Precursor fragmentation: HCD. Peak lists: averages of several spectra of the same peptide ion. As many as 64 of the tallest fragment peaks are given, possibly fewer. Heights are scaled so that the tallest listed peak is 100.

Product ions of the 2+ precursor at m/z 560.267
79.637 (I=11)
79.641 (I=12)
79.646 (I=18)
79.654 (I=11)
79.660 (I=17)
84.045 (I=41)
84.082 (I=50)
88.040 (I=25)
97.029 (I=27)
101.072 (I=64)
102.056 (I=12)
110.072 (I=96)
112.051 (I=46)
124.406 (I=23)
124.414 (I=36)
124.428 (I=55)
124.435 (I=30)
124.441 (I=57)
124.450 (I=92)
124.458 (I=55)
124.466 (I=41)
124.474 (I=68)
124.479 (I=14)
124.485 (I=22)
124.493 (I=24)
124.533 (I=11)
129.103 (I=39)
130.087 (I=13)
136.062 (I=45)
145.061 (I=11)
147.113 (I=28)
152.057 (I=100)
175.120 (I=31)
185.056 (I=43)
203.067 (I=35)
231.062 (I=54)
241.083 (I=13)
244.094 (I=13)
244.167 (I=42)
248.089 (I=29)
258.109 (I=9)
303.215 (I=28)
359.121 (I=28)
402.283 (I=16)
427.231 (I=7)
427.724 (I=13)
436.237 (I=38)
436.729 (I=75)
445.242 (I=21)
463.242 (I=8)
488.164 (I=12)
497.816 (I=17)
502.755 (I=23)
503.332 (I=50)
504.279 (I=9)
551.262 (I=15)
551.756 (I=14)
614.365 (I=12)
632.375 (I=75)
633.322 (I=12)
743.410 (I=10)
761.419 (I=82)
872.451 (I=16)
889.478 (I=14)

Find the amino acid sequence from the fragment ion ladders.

Precursor at m/z 560.267 and 2+, hence neutral mass 1118.519 Da.

y series read C-terminus first; origin at water plus a proton (19.018):
y1 147.113: +128.095 = K
y2 303.215: +156.102 = R
y3 402.283: +99.068 = V
y4 503.332: +101.049 = T
y5 632.375: +129.043 = E
y6 761.419: +129.044 = E
y7 889.478: +128.059 = Q
Difference between MH+ and the last y ion: 230.05 = a gap consistent with D + D

b series from the N-terminal end, starting value H+ (1.007):
b2 231.062: +230.055 = a gap consistent with D + D
b3 359.121: +128.059 = Q
b4 488.164: +129.043 = E

Reading, N- to C-terminus: <230.055>QEETVRK (unresolved stretches are given as masses).

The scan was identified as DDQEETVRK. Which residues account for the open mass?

- DD: calculated 230.054, observed 230.055
Calculated mass 1118.520 Da; observed 1118.519 Da.

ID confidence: confident
Matched peaks: 147.113 -> y1+; 303.215 -> y2+; 402.283 -> y3+; 503.332 -> y4+; 632.375 -> y5+; 761.419 -> y6+; 889.478 -> y7+; 445.242 -> y7++; 502.755 -> y8++; 231.062 -> b2+; 359.121 -> b3+; 488.164 -> b4+; 129.103 -> y1-H2O+; 130.087 -> y1-NH3+; 614.365 -> y5-H2O+; 743.410 -> y6-H2O+; 872.451 -> y7-NH3+; 436.237 -> y7-H2O++; 436.729 -> y7-NH3++; 88.040 -> a1+; 203.067 -> a2+; 551.262 -> prec-H2O++; 551.756 -> prec-NH3++; 84.045 -> immonium E-H2O; 84.082 -> immonium K-NH3; 101.072 -> immonium Q; 102.056 -> immonium E